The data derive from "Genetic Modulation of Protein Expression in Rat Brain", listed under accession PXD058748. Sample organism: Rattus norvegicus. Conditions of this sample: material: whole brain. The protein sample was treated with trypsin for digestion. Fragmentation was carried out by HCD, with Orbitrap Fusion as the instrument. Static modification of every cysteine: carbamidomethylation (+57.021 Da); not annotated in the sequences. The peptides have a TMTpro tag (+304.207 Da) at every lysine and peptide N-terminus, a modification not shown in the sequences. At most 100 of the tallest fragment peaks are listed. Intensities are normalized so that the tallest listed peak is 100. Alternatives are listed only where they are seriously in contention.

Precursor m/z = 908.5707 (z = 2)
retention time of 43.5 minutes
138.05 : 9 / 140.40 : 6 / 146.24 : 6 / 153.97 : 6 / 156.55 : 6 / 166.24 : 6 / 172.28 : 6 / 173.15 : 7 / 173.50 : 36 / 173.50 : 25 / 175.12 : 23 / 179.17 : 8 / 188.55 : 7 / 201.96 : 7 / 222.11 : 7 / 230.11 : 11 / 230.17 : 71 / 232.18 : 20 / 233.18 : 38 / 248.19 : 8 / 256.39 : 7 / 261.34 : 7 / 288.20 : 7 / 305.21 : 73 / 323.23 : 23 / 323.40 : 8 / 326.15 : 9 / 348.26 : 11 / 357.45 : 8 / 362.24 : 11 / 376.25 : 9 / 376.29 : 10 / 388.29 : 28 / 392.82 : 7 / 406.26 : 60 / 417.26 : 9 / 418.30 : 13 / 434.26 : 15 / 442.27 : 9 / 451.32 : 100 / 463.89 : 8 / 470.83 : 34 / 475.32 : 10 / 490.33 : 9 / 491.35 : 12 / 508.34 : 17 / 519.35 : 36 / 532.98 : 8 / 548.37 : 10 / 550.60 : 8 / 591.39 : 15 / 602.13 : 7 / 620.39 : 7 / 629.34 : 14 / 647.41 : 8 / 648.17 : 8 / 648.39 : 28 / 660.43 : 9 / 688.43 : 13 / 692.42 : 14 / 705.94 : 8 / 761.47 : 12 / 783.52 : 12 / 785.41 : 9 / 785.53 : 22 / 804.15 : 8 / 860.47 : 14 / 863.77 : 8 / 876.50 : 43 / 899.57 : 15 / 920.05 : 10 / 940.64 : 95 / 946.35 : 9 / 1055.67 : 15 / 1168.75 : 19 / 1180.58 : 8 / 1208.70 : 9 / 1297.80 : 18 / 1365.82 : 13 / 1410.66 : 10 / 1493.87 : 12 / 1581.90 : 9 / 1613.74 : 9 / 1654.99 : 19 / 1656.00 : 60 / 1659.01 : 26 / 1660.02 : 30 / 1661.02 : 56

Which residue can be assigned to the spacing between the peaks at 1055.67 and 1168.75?
The residue mass of leucine or isoleucine (L/I) is 113.08, which matches the gap of 113.08.

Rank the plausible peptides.
TIELDGKK
Confidence: 98%

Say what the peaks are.
451.32,y1
940.64,y3
1055.67,y4
1168.75,y5
1297.80,y6
705.94,y7 2+
406.26,b1
519.35,b2
648.39,b3
761.47,b4
876.50,b5
1365.82,b7
491.35,a2
620.39,a3
899.57,p-H2O 2+
305.21,whole tag